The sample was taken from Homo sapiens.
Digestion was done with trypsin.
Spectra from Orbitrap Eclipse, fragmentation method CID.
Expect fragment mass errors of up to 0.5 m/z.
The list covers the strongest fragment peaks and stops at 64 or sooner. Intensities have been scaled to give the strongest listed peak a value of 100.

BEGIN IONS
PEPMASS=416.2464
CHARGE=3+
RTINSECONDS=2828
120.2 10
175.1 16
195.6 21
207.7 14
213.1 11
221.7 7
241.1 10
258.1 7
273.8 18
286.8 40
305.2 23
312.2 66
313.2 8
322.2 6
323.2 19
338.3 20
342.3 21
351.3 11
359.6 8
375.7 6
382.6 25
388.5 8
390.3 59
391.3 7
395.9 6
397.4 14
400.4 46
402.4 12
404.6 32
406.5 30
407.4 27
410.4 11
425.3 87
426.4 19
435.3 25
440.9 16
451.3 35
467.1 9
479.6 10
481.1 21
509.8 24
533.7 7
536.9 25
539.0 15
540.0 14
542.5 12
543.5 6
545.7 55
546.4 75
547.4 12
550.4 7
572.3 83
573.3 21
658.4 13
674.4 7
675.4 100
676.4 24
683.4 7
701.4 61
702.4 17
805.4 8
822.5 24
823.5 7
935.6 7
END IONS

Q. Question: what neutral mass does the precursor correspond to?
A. Neutral mass: 1245.717 Da; formula: (m/z − 1.00728) × 3.

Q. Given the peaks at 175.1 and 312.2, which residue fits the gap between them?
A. Gap: 137.1 | Match: histidine (H) | Residue mass: 137.1

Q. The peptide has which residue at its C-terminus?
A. Residue: arginine (R).

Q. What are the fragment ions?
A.
120.2  imm F
175.1  y1
213.1  y3²⁺
286.8  y4²⁺
312.2  y2
342.3  y5-H2O²⁺
351.3  y5²⁺
390.3  a1
410.4  p-H2O³⁺
425.3  y3
426.4  y3 isotope
536.9  b6²⁺
546.4  b2
547.4  b2 isotope
572.3  y4
573.3  y4 isotope
658.4  b3-NH3
675.4  b3
676.4  b3 isotope
683.4  y5-H2O
701.4  y5
702.4  y5 isotope
822.5  b4
823.5  b4 isotope
935.6  b5

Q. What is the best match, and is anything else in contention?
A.
#1 [+304.2071]-IQEFIHR | 99%

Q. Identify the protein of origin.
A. Retinal-specific phospholipid-transporting ATPase ABCA4 (ABCA4, P78363), residues 284 to 290.

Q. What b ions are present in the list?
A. b2, b3, b4, b5 and b6.